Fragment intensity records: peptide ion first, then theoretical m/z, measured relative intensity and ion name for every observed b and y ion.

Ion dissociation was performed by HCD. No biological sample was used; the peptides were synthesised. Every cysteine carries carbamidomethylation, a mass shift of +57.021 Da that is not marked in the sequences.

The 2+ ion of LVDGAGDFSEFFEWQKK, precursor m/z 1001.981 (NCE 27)
<pre>
147.113 <0.06> y1
213.160 <0.16> b2
275.208 <0.15> y2
328.187 <0.08> b3
385.208 <0.05> b4
403.266 <0.12> y3
456.245 <0.10> b5
513.267 <0.03> b6
589.346 <0.29> y4
628.294 <0.16> b7
688.338 <0.05> y10^2
718.388 <0.19> y5
745.851 <0.04> y11^2
774.362 <0.19> y12^2
775.362 <0.07> b8
809.880 <0.10> y13^2
838.391 <0.66> y14^2
862.394 <0.03> b9
865.457 <0.21> y6
895.905 <1.00> y15^2
945.439 <0.19> y16^2
991.437 <0.05> b10
1012.525 <0.26> y7
1138.505 <0.05> b11
1141.568 <0.15> y8
1228.600 <0.37> y9
1285.573 <0.03> b12
1375.668 <0.33> y10
1414.616 <0.05> b13
1490.695 <0.13> y11
1547.717 <0.45> y12
1600.695 <0.03> b14
1618.754 <0.05> y13
1675.775 <0.11> y14
1728.754 <0.03> b15
1790.802 <0.23> y15
</pre>

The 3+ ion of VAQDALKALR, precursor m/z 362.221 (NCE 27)
<pre>
171.113 <0.10> b2
175.119 <0.12> y1
244.171 <0.03> y4^2
288.203 <0.05> y2
300.713 <0.04> y5^2
336.232 <0.11> y6^2
359.240 <0.28> y3
393.745 <0.19> y7^2
457.775 <0.19> y8^2
487.335 <0.33> y4
493.293 <1.00> y9^2
600.419 <0.17> y5
671.456 <0.22> y6
786.483 <0.48> y7
</pre>

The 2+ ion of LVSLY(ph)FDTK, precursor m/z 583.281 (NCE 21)
<pre>
147.113 <0.02> y1
213.160 <0.43> b2
248.160 <0.06> y2
300.192 <0.05> b3
413.276 <0.01> b4
477.204 <0.18> y7^2
510.256 <0.03> y4
526.739 <0.05> y8^2
656.305 <0.01> b5
753.286 <0.09> y5
866.370 <0.07> y6
918.401 <0.03> b7
953.402 <1.00> y7
1052.470 <0.02> y8
</pre>

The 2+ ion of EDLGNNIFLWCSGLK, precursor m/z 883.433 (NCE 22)
<pre>
147.113 <0.07> y1
245.077 <0.11> b2
260.197 <0.03> y2
317.218 <0.06> y3
358.161 <0.06> b3
404.250 <0.12> y4
415.182 <0.03> b4
529.225 <0.06> b5
564.281 <0.42> y5
643.268 <0.09> b6
704.856 <0.03> y12^2
750.360 <0.55> y6
756.352 <0.28> b7
761.398 <0.18> y13^2
863.444 <0.46> y7
903.421 <0.08> b8
1010.513 <1.00> y8
1016.505 <0.09> b9
1123.597 <0.20> y9
1202.584 <0.06> b10
1237.640 <0.15> y10
1351.683 <0.07> y11
1362.615 <0.02> b11
1408.704 <0.15> y12
</pre>

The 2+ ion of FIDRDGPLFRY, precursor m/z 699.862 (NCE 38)
<pre>
182.081 <0.33> y1
261.160 <0.11> b2
338.182 <0.09> y2
376.187 <0.07> b3
485.251 <0.09> y3
512.272 <0.48> y8^2
532.288 <0.11> b4
569.786 <0.04> y9^2
598.335 <0.11> y4
609.325 <0.15> b10^2
626.328 <0.09> y10^2
647.315 <0.63> b5
695.388 <0.13> y5
704.336 <0.37> b6
752.409 <1.00> y6
867.436 <0.22> y7
914.473 <0.46> b8
1061.542 <0.17> b9
</pre>

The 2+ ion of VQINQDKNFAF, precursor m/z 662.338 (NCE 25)
<pre>
166.086 <0.38> y1
228.134 <1.00> b2
237.123 <0.58> y2
341.218 <0.17> b3
384.192 <0.03> y3
455.261 <0.06> b4
470.746 <0.10> b8^2
544.280 <0.32> b9^2
548.775 <0.06> y9^2
579.799 <0.22> b10^2
583.320 <0.07> b5
612.804 <0.04> y10^2
626.330 <0.05> y5
698.347 <0.06> b6
741.357 <0.11> y6
826.442 <0.06> b7
869.415 <0.09> y7
940.485 <0.18> b8
983.458 <0.35> y8
1087.553 <0.27> b9
1096.542 <0.53> y9
1158.590 <0.12> b10
</pre>

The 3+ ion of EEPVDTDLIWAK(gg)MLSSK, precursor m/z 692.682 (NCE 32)
<pre>
147.113 <0.14> y1
234.145 <0.10> y2
259.092 <0.23> b2
321.177 <0.32> y3
404.223 <0.05> y6^2
434.261 <0.16> y4
439.742 <0.10> y7^2
532.781 <0.34> y8^2
565.301 <0.31> y5
589.324 <0.03> y9^2
753.903 <0.03> y12^2
786.315 <0.04> b7
807.439 <0.43> y6
811.416 <0.10> y13^2
878.476 <0.66> y7
899.399 <0.05> b8
909.477 <0.27> y15^2
1064.556 <1.00> y8
1177.640 <0.22> y9
1290.724 <0.05> y10
1405.751 <0.04> y11
1506.798 <0.03> y12
</pre>

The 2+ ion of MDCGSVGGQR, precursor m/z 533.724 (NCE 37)
<pre>
175.119 <0.16> y1
247.075 <0.22> b2
303.178 <0.03> y2
360.199 <0.11> y3
407.105 <0.07> b3
410.690 <0.04> y8^2
417.220 <0.79> y4
516.289 <0.38> y5
603.321 <0.39> y6
660.342 <1.00> y7
820.373 <0.68> y8
935.400 <0.46> y9
</pre>

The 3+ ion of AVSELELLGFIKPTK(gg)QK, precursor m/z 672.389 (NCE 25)
<pre>
171.113 <0.15> b2
258.145 <0.03> b3
387.187 <0.02> b4
500.271 <0.01> b5
552.332 <0.01> y8^2
580.843 <0.08> y9^2
637.385 <0.06> y10^2
693.927 <0.08> y11^2
715.410 <0.07> y5
742.398 <0.02> b7
749.929 <0.01> b14^2
758.448 <0.18> y12^2
814.990 <0.23> y13^2
843.505 <0.02> y6
879.512 <0.11> y14^2
923.028 <1.00> y15^2
972.562 <0.02> y16^2
1160.679 <0.02> y9
</pre>

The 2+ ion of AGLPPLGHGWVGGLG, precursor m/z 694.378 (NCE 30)
<pre>
189.123 <0.36> y2
242.150 <0.18> b3
246.145 <0.04> y3
303.166 <0.19> y4
339.203 <0.09> b4
402.235 <0.08> y5
571.809 <0.04> b12^2
573.806 <1.00> y12^2
600.320 <0.10> b13^2
656.862 <0.06> b14^2
782.394 <0.05> y8
800.441 <0.05> b9
839.416 <0.05> y9
986.521 <0.11> b10
1049.553 <0.31> y11
1085.589 <0.20> b11
1142.611 <0.05> b12
1146.605 <0.60> y12
1199.632 <0.25> b13
</pre>

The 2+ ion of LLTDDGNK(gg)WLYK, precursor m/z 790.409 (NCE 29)
<pre>
147.113 <0.33> y1
227.175 <0.67> b2
310.176 <0.62> y2
328.223 <0.14> b3
423.260 <0.26> y3
443.250 <0.05> b4
558.277 <0.07> b5
569.288 <0.12> y8^2
609.340 <0.41> y4
626.801 <0.11> y9^2
677.325 <0.60> y10^2
729.341 <0.07> b7
733.867 <0.29> y11^2
851.477 <0.18> y5
965.520 <0.14> y6
971.479 <0.08> b8
1022.542 <0.49> y7
1137.569 <0.43> y8
1157.559 <0.09> b9
1252.596 <0.50> y9
1270.643 <0.05> b10
1353.643 <1.00> y10
1466.727 <0.04> y11
</pre>

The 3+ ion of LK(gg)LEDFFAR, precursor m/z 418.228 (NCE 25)
<pre>
175.119 <0.08> y1
197.116 <0.10> y3^2
246.156 <0.48> y2
270.650 <0.08> y4^2
299.682 <0.02> b4^2
356.229 <0.14> b2
357.195 <0.05> b5^2
393.224 <1.00> y3
449.227 <0.01> y7^2
469.313 <0.09> b3
540.293 <0.23> y4
570.296 <0.04> y8^2
598.356 <0.06> b4
655.320 <0.24> y5
713.383 <0.41> b5
784.362 <0.06> y6
860.451 <0.13> b6
897.446 <0.04> y7
</pre>

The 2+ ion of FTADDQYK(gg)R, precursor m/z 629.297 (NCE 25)
<pre>
175.119 <0.13> y1
249.123 <0.39> b2
320.160 <0.03> b3
412.206 <0.04> y5^2
417.257 <0.11> y2
435.187 <0.11> b4
469.720 <0.10> y6^2
505.239 <0.42> y7^2
550.214 <0.06> b5
555.762 <0.30> y8^2
580.320 <0.21> y3
678.273 <0.03> b6
708.379 <0.21> y4
823.406 <0.30> y5
938.433 <0.48> y6
1009.470 <1.00> y7
1083.474 <0.09> b8
1110.517 <0.13> y8
</pre>